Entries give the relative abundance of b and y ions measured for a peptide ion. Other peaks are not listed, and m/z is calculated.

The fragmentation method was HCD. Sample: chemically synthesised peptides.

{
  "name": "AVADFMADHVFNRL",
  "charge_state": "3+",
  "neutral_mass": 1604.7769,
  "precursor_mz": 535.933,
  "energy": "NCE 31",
  "ms2": [[132.102, 0.180, "y1+"], [171.113, 0.410, "b2+"], [242.150, 0.110, "b3+"], [288.203, 0.020, "y2+"], [357.177, 0.020, "b4+"], [393.224, 0.080, "y6++"], [402.246, 0.050, "y3+"], [450.738, 0.040, "y7++"], [486.257, 0.110, "y8++"], [549.314, 0.210, "y4+"], [551.777, 0.190, "y9++"], [625.311, 0.340, "y10++"], [648.383, 0.150, "y5+"], [682.824, 0.280, "y11++"], [718.343, 1.000, "y12++"], [785.442, 0.150, "y6+"], [900.469, 0.120, "y7+"], [971.506, 0.170, "y8+"], [1102.546, 0.040, "y9+"]]
}

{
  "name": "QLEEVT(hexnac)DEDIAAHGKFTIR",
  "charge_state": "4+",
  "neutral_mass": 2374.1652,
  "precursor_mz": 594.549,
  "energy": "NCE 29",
  "ms2": [[175.119, 0.130, "y1+"], [242.150, 0.470, "b2+"], [371.193, 0.170, "b3+"], [389.251, 0.030, "y3+"], [429.751, 0.230, "y7++"], [465.269, 0.090, "y8++"], [500.235, 0.140, "b4+"], [500.788, 0.310, "y9++"], [536.319, 0.090, "y4+"], [557.330, 0.420, "y10++"], [599.304, 0.090, "b5+"], [614.844, 0.310, "y11++"], [679.365, 0.470, "y12++"], [721.436, 0.310, "y6+"], [736.878, 1.000, "y13++"], [858.494, 0.280, "y7+"], [929.532, 0.170, "y8+"], [1000.569, 0.170, "y9+"], [1113.653, 0.030, "y10+"]]
}

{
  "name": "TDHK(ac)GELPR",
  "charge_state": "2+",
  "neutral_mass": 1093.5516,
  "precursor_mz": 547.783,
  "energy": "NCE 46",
  "ms2": [[175.119, 0.230, "y1+"], [217.082, 0.020, "b2+"], [272.172, 0.310, "y2+"], [354.141, 0.180, "b3+"], [385.256, 0.290, "y3+"], [439.746, 0.150, "y7++"], [514.298, 0.060, "y4+"], [524.246, 0.030, "b4+"], [571.320, 1.000, "y5+"], [581.268, 0.020, "b5+"], [710.310, 0.030, "b6+"], [741.425, 0.750, "y6+"], [878.484, 0.080, "y7+"]]
}

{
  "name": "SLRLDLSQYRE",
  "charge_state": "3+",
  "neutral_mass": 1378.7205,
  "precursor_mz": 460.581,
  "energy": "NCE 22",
  "ms2": [[148.060, 0.150, "y1+"], [201.123, 0.090, "b2+"], [234.116, 0.040, "y3++"], [293.171, 0.190, "b5++"], [298.145, 0.120, "y4++"], [304.162, 0.110, "y2+"], [341.661, 0.300, "y5++"], [349.713, 0.210, "b6++"], [357.224, 0.040, "b3+"], [393.229, 0.300, "b7++"], [398.203, 0.050, "y6++"], [457.259, 0.070, "b8++"], [467.225, 1.000, "y3+"], [470.309, 0.040, "b4+"], [585.336, 0.690, "b5+"], [590.309, 0.220, "y9++"], [595.283, 0.840, "y4+"], [616.841, 0.050, "b10++"], [646.852, 0.040, "y10++"], [682.315, 0.430, "y5+"], [698.420, 0.630, "b6+"], [785.452, 0.140, "b7+"], [795.400, 0.030, "y6+"], [913.510, 0.040, "b8+"]]
}

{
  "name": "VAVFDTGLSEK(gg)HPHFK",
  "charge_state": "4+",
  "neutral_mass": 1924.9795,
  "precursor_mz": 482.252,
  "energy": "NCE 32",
  "ms2": [[147.113, 0.250, "y1+"], [171.113, 0.840, "b2+"], [270.181, 0.180, "b3+"], [294.181, 0.330, "y2+"], [417.250, 0.080, "b4+"], [431.240, 0.250, "y3+"], [454.248, 0.180, "y6++"], [518.770, 0.080, "y7++"], [528.293, 1.000, "y4+"], [562.286, 0.680, "y8++"], [618.828, 0.260, "y9++"], [647.339, 0.680, "y10++"], [665.352, 0.280, "y5+"], [690.346, 0.060, "b7+"], [697.862, 0.620, "y11++"], [755.376, 0.690, "y12++"], [828.910, 0.640, "y13++"], [907.490, 0.180, "y6+"], [1036.532, 0.140, "y7+"], [1123.564, 0.340, "y8+"], [1293.670, 0.050, "y10+"]]
}

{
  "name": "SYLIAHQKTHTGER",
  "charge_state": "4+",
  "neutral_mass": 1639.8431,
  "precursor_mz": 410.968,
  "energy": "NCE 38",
  "ms2": [[175.119, 0.522, "y1+"], [251.103, 0.261, "b2+"], [300.148, 0.174, "y5++"], [350.672, 0.043, "y6++"], [361.183, 0.478, "y3+"], [365.188, 0.391, "y9+++"], [388.867, 0.261, "y10+++"], [414.720, 0.087, "y7++"], [426.562, 0.043, "y11+++"], [462.231, 1.000, "y4+"], [478.749, 0.130, "y8++"], [547.279, 0.565, "y9++"], [582.797, 0.391, "y10++"], [599.290, 0.609, "y5+"], [639.339, 0.087, "y11++"], [700.337, 0.826, "y6+"], [828.432, 0.826, "y7+"], [956.491, 0.739, "y8+"]]
}

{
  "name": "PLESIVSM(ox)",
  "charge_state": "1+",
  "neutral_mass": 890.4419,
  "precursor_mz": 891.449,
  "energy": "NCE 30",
  "ms2": [[211.144, 0.330, "b2+"], [253.085, 0.360, "y2+"], [340.187, 1.000, "b3+"], [352.154, 0.100, "y3+"], [427.219, 0.950, "b4+"], [540.303, 0.390, "b5+"], [639.371, 0.430, "b6+"]]
}

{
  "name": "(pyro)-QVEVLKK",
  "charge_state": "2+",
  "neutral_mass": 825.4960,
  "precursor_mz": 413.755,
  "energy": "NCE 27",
  "ms2": [[147.113, 0.490, "y1+"], [211.108, 0.470, "b2+"], [244.184, 0.030, "y4++"], [275.208, 0.630, "y2+"], [308.705, 0.210, "y5++"], [340.150, 0.750, "b3+"], [358.239, 0.070, "y6++"], [388.292, 1.000, "y3+"], [439.219, 0.530, "b4+"], [487.360, 0.670, "y4+"], [552.303, 0.050, "b5+"], [616.403, 0.480, "y5+"]]
}

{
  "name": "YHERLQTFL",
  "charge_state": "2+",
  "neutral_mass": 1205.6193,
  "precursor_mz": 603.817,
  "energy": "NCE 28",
  "ms2": [[132.102, 0.080, "y1+"], [279.170, 0.330, "y2+"], [301.130, 0.620, "b2+"], [380.218, 0.070, "y3+"], [414.212, 0.320, "b6++"], [430.172, 0.090, "b3+"], [464.735, 1.000, "b7++"], [508.277, 0.020, "y4+"], [522.285, 0.800, "y8++"], [538.270, 0.640, "b8++"], [699.357, 0.090, "b5+"], [777.462, 0.130, "y6+"], [827.416, 0.430, "b6+"], [906.504, 0.880, "y7+"], [928.464, 0.440, "b7+"], [1043.563, 0.070, "y8+"], [1075.532, 0.160, "b8+"]]
}

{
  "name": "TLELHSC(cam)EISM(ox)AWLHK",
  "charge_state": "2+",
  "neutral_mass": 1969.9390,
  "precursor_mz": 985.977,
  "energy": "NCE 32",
  "ms2": [[215.139, 0.646, "b2+"], [284.172, 1.000, "y2+"], [344.182, 0.979, "b3+"], [397.256, 0.396, "y3+"], [583.335, 0.250, "y4+"], [594.325, 0.396, "b5+"], [654.372, 0.271, "y5+"], [681.357, 0.333, "b6+"], [757.848, 0.604, "y12++"], [814.390, 0.229, "y13++"], [841.387, 0.208, "b7+"], [970.430, 0.396, "b8+"], [1001.524, 0.229, "y8+"], [1083.514, 0.354, "b9+"], [1290.597, 0.250, "y10+"], [1377.629, 0.500, "y11+"], [1388.618, 0.333, "b12+"], [1514.688, 0.229, "y12+"], [1574.698, 0.229, "b13+"]]
}